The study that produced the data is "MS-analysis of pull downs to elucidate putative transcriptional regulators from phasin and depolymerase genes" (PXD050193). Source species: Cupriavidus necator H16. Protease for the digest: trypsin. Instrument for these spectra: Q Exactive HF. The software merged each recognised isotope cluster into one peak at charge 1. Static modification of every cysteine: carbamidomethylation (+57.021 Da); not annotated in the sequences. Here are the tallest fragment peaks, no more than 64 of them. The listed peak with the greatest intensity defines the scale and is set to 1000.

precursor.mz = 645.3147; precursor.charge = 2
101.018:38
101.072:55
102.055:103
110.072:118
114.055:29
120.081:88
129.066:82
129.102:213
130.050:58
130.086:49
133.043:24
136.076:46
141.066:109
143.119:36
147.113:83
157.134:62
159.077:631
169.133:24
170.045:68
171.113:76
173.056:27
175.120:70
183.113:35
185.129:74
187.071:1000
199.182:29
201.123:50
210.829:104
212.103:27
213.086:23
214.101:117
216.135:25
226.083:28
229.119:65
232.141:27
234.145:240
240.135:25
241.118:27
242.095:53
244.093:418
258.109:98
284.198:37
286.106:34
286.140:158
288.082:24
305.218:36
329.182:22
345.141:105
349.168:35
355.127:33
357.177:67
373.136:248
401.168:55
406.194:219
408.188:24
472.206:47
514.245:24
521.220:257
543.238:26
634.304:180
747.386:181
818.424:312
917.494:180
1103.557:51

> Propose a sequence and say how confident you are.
{"DAGEVALIDGDSK": "99%"}

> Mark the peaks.
101.072 → internal AG-28
102.055 → E immonium
129.066 → internal AG
129.102 → y1-18
130.086 → y1-17
143.119 → internal VA-28
147.113 → y1
157.134 → internal AL-28
159.077 → a2
171.113 → internal VA
173.056 → internal DG
185.129 → internal AL
187.071 → b2
201.123 → internal EV-28
216.135 → y2-18
226.083 → b3-18
229.119 → internal EV
234.145 → y2
244.093 → b3
258.109 → internal AGE
284.198 → internal VAL
286.140 → internal GEV
288.082 → internal DGD
345.141 → a4
349.168 → y3
355.127 → b4-18
357.177 → internal AGEV
373.136 → b4
401.168 → internal IDGD
406.194 → y4
472.206 → b5
521.220 → y5
543.238 → b6
634.304 → y6
747.386 → y7
818.424 → y8
917.494 → y9
1103.557 → y11

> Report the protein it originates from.
Nitrite reductase (nirS, Q0JYW5), residues 168 to 180.